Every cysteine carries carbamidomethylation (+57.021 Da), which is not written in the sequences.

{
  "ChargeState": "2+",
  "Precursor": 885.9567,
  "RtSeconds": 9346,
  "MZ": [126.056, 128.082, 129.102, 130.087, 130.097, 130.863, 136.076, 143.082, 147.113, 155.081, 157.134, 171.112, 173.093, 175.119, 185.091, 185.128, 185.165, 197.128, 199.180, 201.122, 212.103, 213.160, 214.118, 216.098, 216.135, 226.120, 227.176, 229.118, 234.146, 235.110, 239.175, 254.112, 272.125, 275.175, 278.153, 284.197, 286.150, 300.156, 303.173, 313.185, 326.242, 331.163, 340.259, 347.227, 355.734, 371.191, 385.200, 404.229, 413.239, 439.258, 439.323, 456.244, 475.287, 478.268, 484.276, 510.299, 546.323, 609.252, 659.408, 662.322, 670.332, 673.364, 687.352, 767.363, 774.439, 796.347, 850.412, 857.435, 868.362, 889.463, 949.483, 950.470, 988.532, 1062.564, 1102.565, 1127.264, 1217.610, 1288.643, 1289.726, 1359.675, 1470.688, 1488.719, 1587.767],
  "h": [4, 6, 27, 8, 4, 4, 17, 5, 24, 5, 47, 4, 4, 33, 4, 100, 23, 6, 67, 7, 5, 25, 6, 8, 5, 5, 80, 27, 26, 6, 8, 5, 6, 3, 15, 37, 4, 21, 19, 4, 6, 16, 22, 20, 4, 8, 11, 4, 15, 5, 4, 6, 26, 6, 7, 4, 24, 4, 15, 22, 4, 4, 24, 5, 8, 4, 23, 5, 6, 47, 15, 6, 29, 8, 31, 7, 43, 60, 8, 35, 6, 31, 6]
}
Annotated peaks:
- y1 +K, 147.113
- y2 +S, 234.146
- y3 +L, 347.227
- y5 +GA, 475.287
- y6 +A, 546.323
- y7 +L, 659.408
- y8 +D, 774.439
- y9 +D, 889.463
- y10 +V, 988.532
- y11 +N, 1102.565
- b2 +AL, 185.128
- b3 +V, 284.197
- b4 +E, 413.239
- b5 +A, 484.276
- y1-H2O, 129.102
- y1-NH3, 130.087
- y2-H2O, 216.135
- a2, 157.134
- int EAA-H2O, 254.112
- int EAA, 272.125
- int VEA, 300.156
- int LAGA, 313.185
- int VEAA, 371.191
Leading candidate: ALVEAANNVDDLAGALSK
Posterior probability: 0.90
Elemental formula: C75H127N21O28; Calculated monoisotopic mass: 1769.9159 Da; Intensity explained: 40%; Bonds covered: 14 of 17; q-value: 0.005; Termini: one end was not made by the enzyme

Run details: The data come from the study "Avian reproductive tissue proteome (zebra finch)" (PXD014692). Organism of origin: Taeniopygia guttata. Conditions of this sample: run type: fraction series; extract: RIPA buffer protein extract, SDS-PAGE in-gel tryptic digest. The protein sample was treated with trypsin for digestion. Spectra were recorded on Q Exactive using HCD fragmentation.